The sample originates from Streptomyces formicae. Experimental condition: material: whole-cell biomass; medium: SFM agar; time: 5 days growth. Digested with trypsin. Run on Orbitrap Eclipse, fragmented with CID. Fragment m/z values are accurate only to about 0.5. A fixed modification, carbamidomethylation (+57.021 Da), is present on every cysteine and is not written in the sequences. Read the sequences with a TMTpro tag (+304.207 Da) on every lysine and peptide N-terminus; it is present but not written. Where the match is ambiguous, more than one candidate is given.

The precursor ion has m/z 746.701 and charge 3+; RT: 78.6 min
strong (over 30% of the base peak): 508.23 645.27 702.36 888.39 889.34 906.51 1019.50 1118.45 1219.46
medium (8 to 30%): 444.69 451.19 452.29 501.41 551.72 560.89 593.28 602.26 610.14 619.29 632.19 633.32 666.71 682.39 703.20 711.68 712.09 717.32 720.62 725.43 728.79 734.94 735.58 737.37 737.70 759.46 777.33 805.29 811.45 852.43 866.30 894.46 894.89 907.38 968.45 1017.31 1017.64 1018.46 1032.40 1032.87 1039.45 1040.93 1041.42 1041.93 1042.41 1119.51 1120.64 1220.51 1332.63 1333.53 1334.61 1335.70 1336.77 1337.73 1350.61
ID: EQGWTITTEWGHGFER
Chance of being right: 0.99
Chemical formula: C95[13C]7H145N25[15N]2O30
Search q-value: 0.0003
Organism: Streptomyces formicae
Order taken from the database: E1-G3, T8-E9
Assignments: y7+ (888.39) | y6+ (702.36) | y10+ (1219.46) | b5+ (906.51) | y9+ (1118.45) | y5+ (645.27) | y4+ (508.23) | y7+ M+1 (889.34) | b6+ (1019.50) | y10+ M+1 (1220.51) | b4+ (805.29) | y6+ M+1 (703.20) | y11+ (1332.63) | y11++ or b9-H2O++ (666.71) | b9+ (1350.61) | y11+ M+1 (1333.53) | b3+ (619.29) | y12++ (717.32) | b15++ (1032.40) | b5+ M+1 (907.38) | y3+ (451.19) | b14++ (968.45) | y9+ M+1 (1119.51)